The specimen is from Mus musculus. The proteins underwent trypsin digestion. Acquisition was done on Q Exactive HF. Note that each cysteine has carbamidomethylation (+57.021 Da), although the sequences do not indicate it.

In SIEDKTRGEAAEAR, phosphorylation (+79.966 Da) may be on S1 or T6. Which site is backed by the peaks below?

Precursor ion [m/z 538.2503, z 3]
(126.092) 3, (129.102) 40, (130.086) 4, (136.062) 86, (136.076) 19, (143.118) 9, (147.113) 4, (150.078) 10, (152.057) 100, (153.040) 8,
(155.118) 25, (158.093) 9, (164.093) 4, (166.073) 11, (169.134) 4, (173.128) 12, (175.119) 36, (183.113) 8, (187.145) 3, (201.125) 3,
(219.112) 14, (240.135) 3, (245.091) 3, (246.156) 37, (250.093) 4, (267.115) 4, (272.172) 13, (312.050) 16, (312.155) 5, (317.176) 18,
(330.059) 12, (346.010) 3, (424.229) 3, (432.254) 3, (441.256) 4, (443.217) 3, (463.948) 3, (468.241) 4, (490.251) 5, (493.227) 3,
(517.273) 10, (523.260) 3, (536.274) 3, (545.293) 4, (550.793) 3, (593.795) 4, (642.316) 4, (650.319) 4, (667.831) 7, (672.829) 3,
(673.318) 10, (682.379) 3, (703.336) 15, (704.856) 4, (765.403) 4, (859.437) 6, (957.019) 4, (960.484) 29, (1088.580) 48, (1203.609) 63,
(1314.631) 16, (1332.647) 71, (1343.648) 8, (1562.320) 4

The ion evidence from y10 at 1088.580, y11 at 1203.609 and y12 at 1332.647 matches a modified S1 and not a modification on T6. The modification sits at S1, so the peptide is S[+79.9663]IEDKTRGEAAEAR.

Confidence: 0.99
Ion assignments:
- y1-17, 158.09
- y1, 175.12
- b2-98, 183.11
- y2, 246.16
- b3-98, 312.16
- y5, 517.27
- y11-17^2+, 593.80
- y7, 703.34
- y8, 859.44
- y9, 960.48
- y10, 1088.58
- y11, 1203.61
- y12-18, 1314.63
- y12, 1332.65